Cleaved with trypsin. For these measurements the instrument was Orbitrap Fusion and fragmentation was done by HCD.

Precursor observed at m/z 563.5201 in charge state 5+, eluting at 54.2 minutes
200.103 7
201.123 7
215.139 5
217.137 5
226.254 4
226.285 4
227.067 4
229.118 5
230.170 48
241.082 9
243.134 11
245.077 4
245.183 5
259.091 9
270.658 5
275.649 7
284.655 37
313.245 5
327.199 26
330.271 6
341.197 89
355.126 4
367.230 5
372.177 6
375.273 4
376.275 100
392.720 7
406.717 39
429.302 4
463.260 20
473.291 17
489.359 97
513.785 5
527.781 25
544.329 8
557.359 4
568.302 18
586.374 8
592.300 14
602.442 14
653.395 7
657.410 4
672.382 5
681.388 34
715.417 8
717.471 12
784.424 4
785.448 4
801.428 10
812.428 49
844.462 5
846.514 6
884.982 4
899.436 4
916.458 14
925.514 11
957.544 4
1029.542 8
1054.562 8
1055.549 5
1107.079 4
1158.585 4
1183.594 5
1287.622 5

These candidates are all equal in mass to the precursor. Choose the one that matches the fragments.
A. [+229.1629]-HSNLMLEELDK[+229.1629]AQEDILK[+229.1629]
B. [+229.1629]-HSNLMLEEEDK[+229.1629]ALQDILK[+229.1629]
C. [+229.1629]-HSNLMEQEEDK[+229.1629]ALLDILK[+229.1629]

It is A, [+229.1629]-HSNLMLEELDK[+229.1629]AQEDILK[+229.1629].

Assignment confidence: firm
Assigned peaks: y1 at 376.275 | y2 at 489.359 | y2 2+ at 245.183 | y3 at 602.442 | y4 at 717.471 | y5 at 846.514 | y10 3+ at 544.329 | b1 at 367.230 | b3 at 568.302 | b3 2+ at 284.655 | b4 at 681.388 | b4 2+ at 341.197 | b5 at 812.428 | b5 2+ at 406.717 | b6 at 925.514 | b6 2+ at 463.260 | b7 at 1054.562 | b7 2+ at 527.781 | b8 at 1183.594 | b8 2+ at 592.300 | b11 2+ at 884.982 | y6-NH3 at 957.544 | b3-H2O 2+ at 275.649 | a4 at 653.395 | AQ internal at 200.103 | LD-CO internal at 201.123 | LE-CO internal at 215.139 | ED-H2O internal at 227.067 | LD internal at 229.118 | EE-H2O internal at 241.082 | LE internal at 243.134 | ED internal at 245.077 | EE internal at 259.091 | LEE internal at 372.177 | K[+229.1629]A internal at 429.302 | DK[+229.1629] internal at 473.291 | K[+229.1629]AQ internal at 557.359 | LDK[+229.1629] internal at 586.374 | LDK[+229.1629]A internal at 657.410 | DK[+229.1629]AQ internal at 672.382 | ELDK[+229.1629] internal at 715.417 | intact tag at 230.170